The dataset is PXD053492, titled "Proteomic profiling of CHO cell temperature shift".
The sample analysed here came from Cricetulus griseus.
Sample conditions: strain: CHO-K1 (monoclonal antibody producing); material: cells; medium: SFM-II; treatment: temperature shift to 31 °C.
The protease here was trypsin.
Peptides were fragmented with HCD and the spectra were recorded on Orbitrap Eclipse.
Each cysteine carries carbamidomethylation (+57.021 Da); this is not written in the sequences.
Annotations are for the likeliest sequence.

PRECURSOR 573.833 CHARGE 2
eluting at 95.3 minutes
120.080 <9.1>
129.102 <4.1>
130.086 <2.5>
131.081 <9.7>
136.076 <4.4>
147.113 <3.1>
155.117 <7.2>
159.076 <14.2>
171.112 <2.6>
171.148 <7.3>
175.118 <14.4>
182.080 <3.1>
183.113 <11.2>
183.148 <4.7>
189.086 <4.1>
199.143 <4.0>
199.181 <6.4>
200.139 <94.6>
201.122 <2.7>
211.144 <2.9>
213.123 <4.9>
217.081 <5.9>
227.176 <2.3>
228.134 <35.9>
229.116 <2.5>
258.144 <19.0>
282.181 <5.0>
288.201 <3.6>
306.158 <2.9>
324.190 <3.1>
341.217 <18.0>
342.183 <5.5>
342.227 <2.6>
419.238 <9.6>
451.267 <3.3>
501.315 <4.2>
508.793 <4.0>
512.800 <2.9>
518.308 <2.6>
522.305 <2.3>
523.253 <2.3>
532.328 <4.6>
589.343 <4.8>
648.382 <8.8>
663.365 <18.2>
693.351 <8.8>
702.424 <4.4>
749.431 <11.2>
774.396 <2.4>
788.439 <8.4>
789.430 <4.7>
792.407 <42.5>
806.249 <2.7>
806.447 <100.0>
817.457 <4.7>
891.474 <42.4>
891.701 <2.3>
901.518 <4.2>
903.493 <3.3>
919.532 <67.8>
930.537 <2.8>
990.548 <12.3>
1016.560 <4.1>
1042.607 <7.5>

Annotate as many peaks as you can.
175.118: y1; 288.201: y2; 501.315: y4; 648.382: y5; 749.431: y6; 806.447: y7; 919.532: y8; 228.134: b2; 341.217: b3; 788.439: y7-H2O; 789.430: y7-NH3; 901.518: y8-H2O; 451.267: y8-H2O++; 324.190: b3-NH3; 200.139: a2; 131.081: int GT-CO; 159.076: int GT; 171.112: int LG; 199.181: int LL-CO; 227.176: int LL; 120.080: imm F

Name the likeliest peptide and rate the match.
NLLGTFNVIR [99%]